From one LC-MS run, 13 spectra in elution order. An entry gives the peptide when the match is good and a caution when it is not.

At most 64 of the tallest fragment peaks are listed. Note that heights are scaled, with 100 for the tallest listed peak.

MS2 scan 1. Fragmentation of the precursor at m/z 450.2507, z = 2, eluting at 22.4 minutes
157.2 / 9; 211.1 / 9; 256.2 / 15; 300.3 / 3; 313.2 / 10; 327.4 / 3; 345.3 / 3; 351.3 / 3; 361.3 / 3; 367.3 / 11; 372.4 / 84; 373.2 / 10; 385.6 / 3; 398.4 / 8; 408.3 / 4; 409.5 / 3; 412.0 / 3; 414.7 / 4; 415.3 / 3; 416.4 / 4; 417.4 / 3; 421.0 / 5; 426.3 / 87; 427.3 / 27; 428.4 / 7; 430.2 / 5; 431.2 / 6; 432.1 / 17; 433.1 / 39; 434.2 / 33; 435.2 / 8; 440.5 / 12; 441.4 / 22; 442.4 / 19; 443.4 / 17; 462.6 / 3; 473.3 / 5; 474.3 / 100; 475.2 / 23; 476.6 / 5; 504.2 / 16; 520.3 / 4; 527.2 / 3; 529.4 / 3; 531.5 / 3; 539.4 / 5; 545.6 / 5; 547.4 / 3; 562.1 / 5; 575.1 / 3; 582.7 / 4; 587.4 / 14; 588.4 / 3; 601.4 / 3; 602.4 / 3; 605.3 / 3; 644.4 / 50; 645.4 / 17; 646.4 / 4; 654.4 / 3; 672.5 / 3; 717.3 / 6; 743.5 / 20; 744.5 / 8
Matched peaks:
m/z 361.3: y3
m/z 474.3: y4
m/z 743.5: y7
m/z 372.4: y7^2
m/z 426.3: b4
m/z 539.4: b5
m/z 654.4: b6
m/z 408.3: b4-18
m/z 441.4: precursor-18^2
m/z 427.3: b4 iso1
m/z 475.2: y4 iso1
m/z 744.5: y7 iso1
Plausible peptides:
* RPGDLN[Deamidated]VK, probability 85%
Modifications: deamidation on N6 | Chemical formula: C38H66N12O13 | Calculated mass: 898.4872 Da | Cleavages seen: 4 of 7 | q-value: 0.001 | Residues whose order the peaks leave open: P2-D4, V7-K8

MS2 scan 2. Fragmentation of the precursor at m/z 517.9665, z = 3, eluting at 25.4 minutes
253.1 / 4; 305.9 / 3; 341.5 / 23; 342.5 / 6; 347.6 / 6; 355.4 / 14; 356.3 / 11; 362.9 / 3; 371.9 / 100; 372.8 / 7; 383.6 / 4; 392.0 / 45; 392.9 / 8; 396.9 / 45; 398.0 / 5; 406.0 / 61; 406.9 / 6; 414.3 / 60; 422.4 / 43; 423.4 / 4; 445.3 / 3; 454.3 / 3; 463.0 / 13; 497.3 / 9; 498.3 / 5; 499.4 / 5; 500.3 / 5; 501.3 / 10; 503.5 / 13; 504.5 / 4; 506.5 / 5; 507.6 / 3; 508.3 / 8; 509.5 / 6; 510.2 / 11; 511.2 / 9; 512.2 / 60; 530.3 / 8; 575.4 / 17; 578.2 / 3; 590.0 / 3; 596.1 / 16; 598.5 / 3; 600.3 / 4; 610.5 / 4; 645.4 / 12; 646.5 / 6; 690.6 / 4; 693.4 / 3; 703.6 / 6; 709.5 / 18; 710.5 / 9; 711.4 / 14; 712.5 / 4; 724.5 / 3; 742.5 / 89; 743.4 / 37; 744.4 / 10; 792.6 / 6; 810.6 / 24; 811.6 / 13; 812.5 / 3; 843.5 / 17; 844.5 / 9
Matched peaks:
m/z 645.4: y6
m/z 742.5: y7
m/z 371.9: y7^2
m/z 843.5: y8
m/z 422.4: y8^2
m/z 497.3: b4
m/z 610.5: b5
m/z 709.5: b6
m/z 355.4: b6^2
m/z 810.6: b7
m/z 406.0: b7^2
m/z 454.3: b8^2
m/z 703.6: b13^2
m/z 463.0: y9-18^2
m/z 792.6: b7-18
m/z 396.9: b7-18^2
m/z 646.5: y6 iso1
m/z 710.5: b6 iso1
m/z 743.4: y7 iso1
m/z 811.6: b7 iso1
m/z 844.5: y8 iso1
Plausible peptides:
* RKPDIVTPN[Deamidated]GLNVK, probability 95%
* RKPDIVTPNGLN[Deamidated]VK, probability 5%
The doubt is over which residue is modified.
Modifications: deamidation on N9 | Chemical formula: C68H118N20O21 | Calculated mass: 1550.8780 Da | Cleavages seen: 6 of 13 | Residues whose order the peaks leave open: R1-D4, N9-V13

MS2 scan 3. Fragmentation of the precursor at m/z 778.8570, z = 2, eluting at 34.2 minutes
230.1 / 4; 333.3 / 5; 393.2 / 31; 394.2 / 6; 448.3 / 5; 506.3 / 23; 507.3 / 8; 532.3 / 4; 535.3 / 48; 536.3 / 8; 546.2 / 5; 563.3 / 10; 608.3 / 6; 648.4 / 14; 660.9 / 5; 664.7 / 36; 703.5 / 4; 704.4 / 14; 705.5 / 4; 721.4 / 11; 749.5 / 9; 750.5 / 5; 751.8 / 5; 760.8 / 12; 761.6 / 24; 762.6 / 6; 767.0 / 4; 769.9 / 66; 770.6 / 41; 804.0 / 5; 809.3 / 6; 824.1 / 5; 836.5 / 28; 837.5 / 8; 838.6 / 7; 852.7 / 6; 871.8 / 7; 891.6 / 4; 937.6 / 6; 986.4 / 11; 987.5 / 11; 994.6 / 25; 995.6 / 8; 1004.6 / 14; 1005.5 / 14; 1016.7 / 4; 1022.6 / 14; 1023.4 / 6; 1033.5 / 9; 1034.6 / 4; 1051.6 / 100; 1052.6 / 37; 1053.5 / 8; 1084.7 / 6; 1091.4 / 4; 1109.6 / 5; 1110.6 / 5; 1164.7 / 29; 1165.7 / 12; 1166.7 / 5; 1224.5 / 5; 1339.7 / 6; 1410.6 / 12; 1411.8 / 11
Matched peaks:
m/z 333.3: y3
m/z 448.3: y4
m/z 535.3: y5
m/z 648.4: y6
m/z 749.5: y7
m/z 836.5: y8
m/z 937.6: y9
m/z 994.6: y10
m/z 1051.6: y11
m/z 1164.7: y12
m/z 664.7: y13^2
m/z 230.1: b2
m/z 393.2: b3
m/z 506.3: b4
m/z 563.3: b5
m/z 721.4: b7
m/z 1022.6: b10
m/z 1109.6: b11
m/z 1224.5: b12
m/z 1339.7: b13
m/z 1410.6: b14
m/z 1033.5: y11-18
m/z 546.2: b5-17
m/z 703.5: b7-18
m/z 704.4: b7-17
m/z 1004.6: b10-18
m/z 769.9: precursor-18^2
m/z 394.2: b3 iso1
m/z 507.3: b4 iso1
m/z 536.3: y5 iso1
m/z 705.5: b7-17 iso1
m/z 750.5: y7 iso1
m/z 837.5: y8 iso1
m/z 995.6: y10 iso1
m/z 1023.4: b10 iso1
m/z 1052.6: y11 iso1
m/z 1165.7: y12 iso1
m/z 1411.8: b14 iso1
Plausible peptides:
* DNYLGGTSTISDN[Deamidated]AK, probability 98%
Modifications: deamidation on N13 | Chemical formula: C64H101N17O28 | Calculated mass: 1555.7002 Da | Cleavages seen: 13 of 14 | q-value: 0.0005 | Residues whose order the peaks leave open: D1-N2

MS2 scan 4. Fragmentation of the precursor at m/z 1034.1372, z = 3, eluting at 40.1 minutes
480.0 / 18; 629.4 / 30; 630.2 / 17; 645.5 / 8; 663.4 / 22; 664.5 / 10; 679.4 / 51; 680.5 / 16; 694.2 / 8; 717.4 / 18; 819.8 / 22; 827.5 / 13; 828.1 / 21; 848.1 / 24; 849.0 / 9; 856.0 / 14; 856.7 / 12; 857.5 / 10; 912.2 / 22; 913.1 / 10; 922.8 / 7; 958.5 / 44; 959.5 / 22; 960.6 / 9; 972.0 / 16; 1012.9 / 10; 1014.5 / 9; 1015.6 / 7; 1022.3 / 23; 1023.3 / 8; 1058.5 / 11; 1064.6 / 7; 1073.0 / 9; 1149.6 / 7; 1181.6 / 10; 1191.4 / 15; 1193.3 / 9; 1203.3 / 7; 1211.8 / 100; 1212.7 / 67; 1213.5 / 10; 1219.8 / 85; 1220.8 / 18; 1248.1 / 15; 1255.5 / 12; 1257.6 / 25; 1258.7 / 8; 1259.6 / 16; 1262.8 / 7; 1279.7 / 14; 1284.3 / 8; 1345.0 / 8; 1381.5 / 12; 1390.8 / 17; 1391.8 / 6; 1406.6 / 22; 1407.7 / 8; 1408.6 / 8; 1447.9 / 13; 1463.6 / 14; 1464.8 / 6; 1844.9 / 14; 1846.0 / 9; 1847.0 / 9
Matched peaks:
m/z 717.4: y7
m/z 958.5: y10
m/z 480.0: y10^2
m/z 1257.6: y13
m/z 629.4: y13^2
m/z 694.2: y14^2
m/z 856.0: y18^2
m/z 1022.3: y21^2
m/z 1219.8: y25^2
m/z 663.4: b8
m/z 1058.5: b12
m/z 1262.8: b14
m/z 1390.8: b15
m/z 1447.9: b16
m/z 922.8: b20^2
m/z 1463.6: b32^2
m/z 645.5: b8-18
m/z 827.5: y17^2 or y9-18
m/z 664.5: b8 iso1
m/z 959.5: y10 iso1
m/z 1258.7: y13 iso1
m/z 1391.8: b15 iso1
Plausible peptides:
* GLP[Oxidation]GPPGAPGP[Oxidation]QGFQGPP[Oxidation]GEP[Oxidation]GEP[Oxidation]GASGPMGP[Oxidation]R, probability 15%
* GLP[Oxidation]GPPGAP[Oxidation]GPQGFQGP[Oxidation]PGEP[Oxidation]GEP[Oxidation]GASGPMGP[Oxidation]R, probability 15%
* GLP[Oxidation]GPP[Oxidation]GAPGPQGFQGP[Oxidation]PGEP[Oxidation]GEP[Oxidation]GASGPMGP[Oxidation]R, probability 5%
The doubt is over which residue is modified.

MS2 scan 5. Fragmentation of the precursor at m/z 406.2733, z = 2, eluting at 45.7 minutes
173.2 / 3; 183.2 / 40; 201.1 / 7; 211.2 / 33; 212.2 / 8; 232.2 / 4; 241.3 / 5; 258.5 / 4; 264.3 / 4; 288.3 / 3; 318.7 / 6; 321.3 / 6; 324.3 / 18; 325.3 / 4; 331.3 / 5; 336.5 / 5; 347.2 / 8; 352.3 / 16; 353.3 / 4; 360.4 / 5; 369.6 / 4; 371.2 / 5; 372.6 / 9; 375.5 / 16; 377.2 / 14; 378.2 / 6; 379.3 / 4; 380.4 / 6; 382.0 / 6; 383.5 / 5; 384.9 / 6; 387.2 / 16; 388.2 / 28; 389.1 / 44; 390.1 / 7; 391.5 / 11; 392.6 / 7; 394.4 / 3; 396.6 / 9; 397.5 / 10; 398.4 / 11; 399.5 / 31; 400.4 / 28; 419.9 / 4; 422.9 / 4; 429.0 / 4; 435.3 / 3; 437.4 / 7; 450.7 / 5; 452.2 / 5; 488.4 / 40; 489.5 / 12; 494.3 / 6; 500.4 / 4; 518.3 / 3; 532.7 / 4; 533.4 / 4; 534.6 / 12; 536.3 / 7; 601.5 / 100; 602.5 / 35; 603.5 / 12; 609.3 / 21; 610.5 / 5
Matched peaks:
m/z 288.3: y2
m/z 488.4: y4
m/z 601.5: y5
m/z 211.2: b2
m/z 324.3: b3
m/z 437.4: b4
m/z 183.2: a2
m/z 397.5: precursor-18^2
m/z 489.5: y4 iso1
m/z 602.5: y5 iso1
Plausible peptides:
* PILISLR, probability 85%
Modifications: none | Chemical formula: C38H70N10O9 | Calculated mass: 810.5327 Da | Cleavages seen: 4 of 6 | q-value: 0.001 | Cleavage: one end was not made by the enzyme | Residues whose order the peaks leave open: P1-I2, L6-R7

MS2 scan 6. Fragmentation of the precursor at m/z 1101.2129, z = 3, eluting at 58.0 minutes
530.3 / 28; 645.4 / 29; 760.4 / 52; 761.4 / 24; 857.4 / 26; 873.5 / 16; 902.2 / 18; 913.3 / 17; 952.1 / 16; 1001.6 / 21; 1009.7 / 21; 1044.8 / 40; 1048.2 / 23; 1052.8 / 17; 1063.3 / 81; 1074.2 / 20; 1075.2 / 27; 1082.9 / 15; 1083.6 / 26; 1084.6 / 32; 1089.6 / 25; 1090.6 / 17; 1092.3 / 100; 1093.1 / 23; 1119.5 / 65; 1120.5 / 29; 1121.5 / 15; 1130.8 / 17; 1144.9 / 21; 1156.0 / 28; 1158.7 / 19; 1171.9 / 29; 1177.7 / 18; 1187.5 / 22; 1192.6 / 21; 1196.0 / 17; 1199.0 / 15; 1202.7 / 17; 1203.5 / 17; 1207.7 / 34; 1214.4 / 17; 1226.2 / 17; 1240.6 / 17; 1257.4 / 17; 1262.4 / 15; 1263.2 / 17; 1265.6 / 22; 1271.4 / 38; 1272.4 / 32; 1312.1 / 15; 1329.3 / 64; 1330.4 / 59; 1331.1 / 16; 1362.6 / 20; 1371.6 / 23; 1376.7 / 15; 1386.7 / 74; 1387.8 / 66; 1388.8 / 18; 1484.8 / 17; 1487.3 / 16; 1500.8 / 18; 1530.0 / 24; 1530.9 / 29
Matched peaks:
m/z 530.3: y5
m/z 645.4: y6
m/z 873.5: y8
m/z 1001.6: y9
m/z 1500.8: y14
m/z 857.4: y16^2
m/z 1207.7: y23^2
m/z 1371.6: y26^2
m/z 1063.3: y30^3
m/z 1329.3: b25^2
m/z 1386.7: b26^2
m/z 1530.0: b29^2
m/z 760.4: y7 or b7
m/z 1271.4: y24^2 or b24^2
Plausible peptides:
* NGFIQSLKDDPSQSANVLGEAQ[Deamidated]KLN[Deamidated]DSQAPK, probability 65%
* N[Deamidated]GFIQSLKDDPSQSANVLGEAQKLN[Deamidated]DSQAPK, probability 20%
The doubt is over which residue is modified.

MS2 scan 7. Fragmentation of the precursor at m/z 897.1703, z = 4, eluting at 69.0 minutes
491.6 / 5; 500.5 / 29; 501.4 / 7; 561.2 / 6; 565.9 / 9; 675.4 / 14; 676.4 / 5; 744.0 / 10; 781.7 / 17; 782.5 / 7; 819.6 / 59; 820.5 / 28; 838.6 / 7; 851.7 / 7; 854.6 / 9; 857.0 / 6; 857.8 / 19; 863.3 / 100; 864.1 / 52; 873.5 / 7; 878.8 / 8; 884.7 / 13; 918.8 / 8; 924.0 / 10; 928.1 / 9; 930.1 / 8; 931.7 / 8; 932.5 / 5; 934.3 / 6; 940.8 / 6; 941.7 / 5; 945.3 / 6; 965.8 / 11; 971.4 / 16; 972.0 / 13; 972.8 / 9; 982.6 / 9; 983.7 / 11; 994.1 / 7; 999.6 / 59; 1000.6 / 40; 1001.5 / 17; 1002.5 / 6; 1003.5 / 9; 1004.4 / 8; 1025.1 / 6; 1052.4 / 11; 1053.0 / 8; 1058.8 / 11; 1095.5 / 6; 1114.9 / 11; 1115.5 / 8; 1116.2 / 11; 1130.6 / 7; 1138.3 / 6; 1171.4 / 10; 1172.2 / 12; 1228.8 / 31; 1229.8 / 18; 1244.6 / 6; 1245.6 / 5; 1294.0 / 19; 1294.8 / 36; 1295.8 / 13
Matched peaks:
m/z 561.2: y4
m/z 675.4: y5
m/z 999.6: y8
m/z 500.5: y8^2
m/z 994.1: b17^2
m/z 1058.8: b18^2
m/z 1114.9: b19^2
m/z 744.0: b19^3
m/z 781.7: b20^3
m/z 1228.8: b21^2
m/z 819.6: b21^3
m/z 1294.0: b22^2
m/z 863.3: b22^3
m/z 971.4: b25^3
m/z 1052.4: b27^3
m/z 676.4: y5 iso1
m/z 1000.6: y8 iso1
Plausible peptides:
* ADAQQN[Deamidated]KFN[Deamidated]KDQQSAFYEILNMPNLNEEQR, probability 5%
* ADAQQN[Deamidated]KFNKDQQ[Deamidated]SAFYEILNMPNLNEEQR, probability 5%
* ADAQQN[Deamidated]KFNKDQ[Deamidated]QSAFYEILNMPNLNEEQR, probability 5%
* ADAQQ[Deamidated]N[Deamidated]KFNKDQQSAFYEILNMPNLNEEQR, probability 5%
The doubt is over which residue is modified.

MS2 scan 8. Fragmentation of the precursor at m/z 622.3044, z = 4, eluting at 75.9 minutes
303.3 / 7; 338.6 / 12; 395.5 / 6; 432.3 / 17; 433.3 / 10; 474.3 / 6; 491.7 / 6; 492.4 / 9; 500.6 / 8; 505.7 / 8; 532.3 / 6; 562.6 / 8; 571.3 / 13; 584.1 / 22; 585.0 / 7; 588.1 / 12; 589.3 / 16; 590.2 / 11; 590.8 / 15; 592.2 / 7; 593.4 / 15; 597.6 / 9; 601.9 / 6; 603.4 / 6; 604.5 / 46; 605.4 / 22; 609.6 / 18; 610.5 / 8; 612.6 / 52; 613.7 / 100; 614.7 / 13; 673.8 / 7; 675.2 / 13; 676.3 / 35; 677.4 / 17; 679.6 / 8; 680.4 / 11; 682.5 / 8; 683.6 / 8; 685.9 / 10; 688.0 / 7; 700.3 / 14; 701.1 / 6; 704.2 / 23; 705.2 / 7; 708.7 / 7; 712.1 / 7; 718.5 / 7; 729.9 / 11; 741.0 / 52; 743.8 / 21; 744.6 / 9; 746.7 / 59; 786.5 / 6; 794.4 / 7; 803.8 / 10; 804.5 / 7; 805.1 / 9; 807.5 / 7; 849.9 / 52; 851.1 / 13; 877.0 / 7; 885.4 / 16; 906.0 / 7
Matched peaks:
m/z 303.3: y2
m/z 432.3: y3
m/z 676.3: y5
m/z 682.5: y11^2
m/z 803.8: y13^2
m/z 571.3: b5
m/z 718.5: b6
m/z 906.0: b15^2
m/z 700.3: b6-18
m/z 743.8: b12^2 or y18^3
m/z 885.4: y14^2 or y7-18
m/z 677.4: y5 iso1
Plausible peptides:
* EQQNAFYEILHLPNLN[Deamidated]EEQR, probability 60%
* EQQNAFYEILHLPN[Deamidated]LNEEQR, probability 20%
* EQQNAFYEILHLPNLNEEQ[Deamidated]R, probability 10%
The doubt is over which residue is modified.

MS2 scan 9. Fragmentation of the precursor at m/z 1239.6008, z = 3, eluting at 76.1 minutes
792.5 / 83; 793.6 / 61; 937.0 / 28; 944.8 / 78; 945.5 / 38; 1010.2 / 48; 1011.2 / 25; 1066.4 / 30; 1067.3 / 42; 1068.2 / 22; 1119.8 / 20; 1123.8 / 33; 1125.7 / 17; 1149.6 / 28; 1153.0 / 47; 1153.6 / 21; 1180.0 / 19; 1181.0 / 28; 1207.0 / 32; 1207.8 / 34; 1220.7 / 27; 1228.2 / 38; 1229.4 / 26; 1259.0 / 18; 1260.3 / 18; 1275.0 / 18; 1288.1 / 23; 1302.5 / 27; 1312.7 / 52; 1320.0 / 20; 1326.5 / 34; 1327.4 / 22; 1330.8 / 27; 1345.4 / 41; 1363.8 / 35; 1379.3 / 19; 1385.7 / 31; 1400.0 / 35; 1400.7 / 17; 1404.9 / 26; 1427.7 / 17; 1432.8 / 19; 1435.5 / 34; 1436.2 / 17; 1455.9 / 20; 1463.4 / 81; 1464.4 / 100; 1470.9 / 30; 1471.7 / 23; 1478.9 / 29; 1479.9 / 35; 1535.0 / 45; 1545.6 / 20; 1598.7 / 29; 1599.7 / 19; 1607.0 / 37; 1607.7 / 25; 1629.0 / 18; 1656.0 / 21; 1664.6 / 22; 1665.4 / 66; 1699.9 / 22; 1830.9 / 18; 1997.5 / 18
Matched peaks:
m/z 792.5: y7
m/z 944.8: y16^2
m/z 1010.2: y17^2
m/z 1067.3: y18^2
m/z 1123.8: y19^2
m/z 1180.0: y20^2
m/z 1326.5: y22^2
m/z 1400.0: y23^2
m/z 1435.5: y24^2
m/z 1478.9: y25^2
m/z 1607.0: y27^2
m/z 1664.6: y28^2
m/z 1153.0: y29^3
m/z 1066.4: b9
m/z 1463.4: b24^2
m/z 1432.8: y12-17
m/z 1125.7: b19-18^2
Plausible peptides:
* FNKDQQSAFYEILNMPNLNEEQRN[Deamidated]GFIQSLK, probability 75%

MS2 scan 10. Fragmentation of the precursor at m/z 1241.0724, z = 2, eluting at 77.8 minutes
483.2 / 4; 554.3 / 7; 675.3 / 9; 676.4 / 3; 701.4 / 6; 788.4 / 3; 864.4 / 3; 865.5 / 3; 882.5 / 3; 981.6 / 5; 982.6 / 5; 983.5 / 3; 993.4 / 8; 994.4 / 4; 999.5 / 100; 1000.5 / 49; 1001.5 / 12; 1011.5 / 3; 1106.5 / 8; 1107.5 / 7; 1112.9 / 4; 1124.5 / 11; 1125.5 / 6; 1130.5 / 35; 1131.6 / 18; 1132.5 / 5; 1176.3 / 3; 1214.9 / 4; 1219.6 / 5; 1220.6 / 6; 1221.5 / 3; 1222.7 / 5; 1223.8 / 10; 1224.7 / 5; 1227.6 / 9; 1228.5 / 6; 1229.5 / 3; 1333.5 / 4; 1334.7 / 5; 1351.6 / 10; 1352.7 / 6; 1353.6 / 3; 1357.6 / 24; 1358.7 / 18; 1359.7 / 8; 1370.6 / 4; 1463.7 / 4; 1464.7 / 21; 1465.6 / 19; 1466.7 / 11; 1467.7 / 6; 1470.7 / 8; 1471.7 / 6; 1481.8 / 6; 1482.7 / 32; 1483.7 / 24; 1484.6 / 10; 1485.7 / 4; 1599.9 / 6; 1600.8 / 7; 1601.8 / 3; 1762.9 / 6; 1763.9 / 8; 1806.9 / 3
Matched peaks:
m/z 675.3: y5
m/z 788.4: y6
m/z 999.5: y8
m/z 1130.5: y9
m/z 1357.6: y11
m/z 1470.7: y12
m/z 1599.9: y13
m/z 1762.9: y14
m/z 1011.5: b8
m/z 1124.5: b9
m/z 1351.6: b11
m/z 1482.7: b12
m/z 1806.9: b15
m/z 981.6: y8-18
m/z 1227.6: y10-17
m/z 483.2: b4-18
m/z 554.3: b5-18
m/z 701.4: b6-18
m/z 864.4: b7-18
m/z 993.4: b8-18
m/z 1106.5: b9-18
m/z 1219.6: b10-18
m/z 1220.6: b10-17
m/z 1333.5: b11-18
m/z 1334.7: b11-17
m/z 1464.7: b12-18
m/z 676.4: y5 iso1
m/z 1000.5: y8 iso1
m/z 1125.5: b9 iso1
m/z 1131.6: y9 iso1
m/z 1221.5: b10-17 iso1
m/z 1228.5: y10-17 iso1
m/z 1352.7: b11 iso1
m/z 1358.7: y11 iso1
m/z 1471.7: y12 iso1
m/z 1483.7: b12 iso1
m/z 1600.8: y13 iso1
m/z 1763.9: y14 iso1
Plausible peptides:
* EQQN[Deamidated]AFYEILNMPNLNEEQR, probability 50%
* EQQ[Deamidated]NAFYEILNMPNLNEEQR, probability 30%
* EQ[Deamidated]QNAFYEILNMPNLNEEQR, probability 20%
The doubt is over which residue is modified.

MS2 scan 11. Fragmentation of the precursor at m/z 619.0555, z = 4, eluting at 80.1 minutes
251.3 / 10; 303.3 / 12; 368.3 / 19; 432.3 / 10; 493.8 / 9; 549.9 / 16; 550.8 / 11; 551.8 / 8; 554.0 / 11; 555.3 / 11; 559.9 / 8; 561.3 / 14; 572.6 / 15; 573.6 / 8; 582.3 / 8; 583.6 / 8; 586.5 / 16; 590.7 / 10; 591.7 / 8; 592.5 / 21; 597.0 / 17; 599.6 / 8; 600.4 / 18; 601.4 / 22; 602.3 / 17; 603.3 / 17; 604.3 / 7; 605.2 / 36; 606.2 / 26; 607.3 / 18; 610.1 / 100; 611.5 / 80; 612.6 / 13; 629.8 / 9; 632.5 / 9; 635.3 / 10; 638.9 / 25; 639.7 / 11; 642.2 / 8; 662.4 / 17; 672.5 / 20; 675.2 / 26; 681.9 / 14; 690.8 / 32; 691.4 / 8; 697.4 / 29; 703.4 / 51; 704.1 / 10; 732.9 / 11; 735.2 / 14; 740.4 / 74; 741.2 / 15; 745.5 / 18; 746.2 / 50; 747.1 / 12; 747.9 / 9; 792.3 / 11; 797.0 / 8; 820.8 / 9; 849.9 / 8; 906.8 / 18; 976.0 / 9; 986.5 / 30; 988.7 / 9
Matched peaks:
m/z 303.3: y2
m/z 432.3: y3
m/z 561.3: y4
m/z 662.4: y5
m/z 986.5: y8
m/z 849.9: b14^2
m/z 610.1: b10-18^2 or y10-18^2
Plausible peptides:
* EQQN[Deamidated]AFYEILHLPNLTEEQR, probability 45%
* EQ[Deamidated]QNAFYEILHLPNLTEEQR, probability 25%
* EQQ[Deamidated]NAFYEILHLPNLTEEQR, probability 20%
The doubt is over which residue is modified.

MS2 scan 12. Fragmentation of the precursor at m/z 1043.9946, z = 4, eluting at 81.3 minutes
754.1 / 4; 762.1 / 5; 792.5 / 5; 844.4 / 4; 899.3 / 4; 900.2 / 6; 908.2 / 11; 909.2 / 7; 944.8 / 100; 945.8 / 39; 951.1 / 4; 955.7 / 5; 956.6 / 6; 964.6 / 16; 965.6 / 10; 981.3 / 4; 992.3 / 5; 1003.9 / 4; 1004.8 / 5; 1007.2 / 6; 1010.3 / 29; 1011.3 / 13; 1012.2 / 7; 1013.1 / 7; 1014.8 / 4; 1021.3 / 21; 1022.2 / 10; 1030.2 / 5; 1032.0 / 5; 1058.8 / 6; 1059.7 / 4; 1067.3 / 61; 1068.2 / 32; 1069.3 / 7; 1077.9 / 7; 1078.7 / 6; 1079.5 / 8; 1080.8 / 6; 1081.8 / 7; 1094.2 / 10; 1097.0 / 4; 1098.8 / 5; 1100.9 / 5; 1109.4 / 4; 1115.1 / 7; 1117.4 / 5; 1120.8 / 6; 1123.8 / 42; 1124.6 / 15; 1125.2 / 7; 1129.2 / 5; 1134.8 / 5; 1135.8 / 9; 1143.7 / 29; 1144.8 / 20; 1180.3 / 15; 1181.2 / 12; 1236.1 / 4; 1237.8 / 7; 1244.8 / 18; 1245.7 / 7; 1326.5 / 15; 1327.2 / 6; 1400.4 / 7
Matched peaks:
m/z 792.5: y7
m/z 944.8: y16^2
m/z 1010.3: y17^2
m/z 1067.3: y18^2
m/z 1123.8: y19^2
m/z 1180.3: y20^2
m/z 1244.8: y21^2
m/z 1326.5: y22^2
m/z 908.2: b15^2
m/z 964.6: b16^2
m/z 1021.3: b17^2
m/z 1143.7: b19^2
Plausible peptides:
* ADNNFNKEQQN[Deamidated]AFYEILNMPNLNEEQRN[Deamidated]GFIQSLK, probability 10%
* ADNN[Deamidated]FNKEQQNAFYEILNMPNLNEEQRN[Deamidated]GFIQSLK, probability 10%
* ADN[Deamidated]NFNKEQQNAFYEILNMPNLNEEQRN[Deamidated]GFIQSLK, probability 10%
* ADNNFN[Deamidated]KEQQNAFYEILNMPNLNEEQRN[Deamidated]GFIQSLK, probability 10%
The doubt is over which residue is modified.

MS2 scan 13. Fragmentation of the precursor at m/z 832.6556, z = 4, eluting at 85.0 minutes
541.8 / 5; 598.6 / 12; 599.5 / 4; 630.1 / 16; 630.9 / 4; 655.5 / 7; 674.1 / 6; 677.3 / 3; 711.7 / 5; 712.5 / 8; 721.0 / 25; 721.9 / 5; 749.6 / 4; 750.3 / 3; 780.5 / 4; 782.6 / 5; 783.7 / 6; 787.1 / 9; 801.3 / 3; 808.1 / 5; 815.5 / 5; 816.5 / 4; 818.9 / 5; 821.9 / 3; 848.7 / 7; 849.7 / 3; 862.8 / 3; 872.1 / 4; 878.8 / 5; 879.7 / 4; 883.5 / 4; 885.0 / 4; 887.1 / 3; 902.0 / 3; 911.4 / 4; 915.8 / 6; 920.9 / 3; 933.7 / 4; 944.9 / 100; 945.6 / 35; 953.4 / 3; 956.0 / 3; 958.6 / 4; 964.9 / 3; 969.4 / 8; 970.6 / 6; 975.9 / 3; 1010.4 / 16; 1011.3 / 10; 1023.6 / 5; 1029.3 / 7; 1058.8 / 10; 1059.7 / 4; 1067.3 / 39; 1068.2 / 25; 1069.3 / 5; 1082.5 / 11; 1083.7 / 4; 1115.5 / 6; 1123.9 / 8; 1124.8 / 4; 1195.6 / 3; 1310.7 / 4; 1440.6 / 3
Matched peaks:
m/z 944.9: y16^2
m/z 630.1: y16^3
m/z 1010.4: y17^2
m/z 1067.3: y18^2
m/z 787.1: y20^3
m/z 677.3: b6
m/z 969.4: b8
m/z 1082.5: b9
m/z 1195.6: b10
m/z 598.6: b10^2
m/z 1440.6: b12
m/z 721.0: b12^2
m/z 970.6: b8 iso1
m/z 1083.7: b9 iso1
Plausible peptides:
* DQQSAFYEILNMPNLNEEQRN[Deamidated]GFIQSLK, probability 55%
* DQQSAFYEILNMPNLN[Deamidated]EEQRNGFIQSLK, probability 10%
* DQQSAFYEILNMPN[Deamidated]LNEEQRNGFIQSLK, probability 10%
* DQQSAFYEILNMPNLNEEQRNGFIQ[Deamidated]SLK, probability 5%
The doubt is over which residue is modified.

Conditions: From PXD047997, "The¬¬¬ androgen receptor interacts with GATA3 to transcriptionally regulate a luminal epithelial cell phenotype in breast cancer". Sample source (organism): Homo sapiens. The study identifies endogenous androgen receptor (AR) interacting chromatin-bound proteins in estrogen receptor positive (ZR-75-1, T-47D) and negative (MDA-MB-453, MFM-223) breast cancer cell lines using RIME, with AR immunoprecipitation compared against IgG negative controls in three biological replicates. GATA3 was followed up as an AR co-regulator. Sample details: material: breast cancer cell line chromatin; extract: chromatin immunoprecipitation (RIME). Protein cleavage by trypsin. Instrument and fragmentation method: LTQ Orbitrap Velos, CID. The fragment scans are low resolution (about ±0.5 m/z).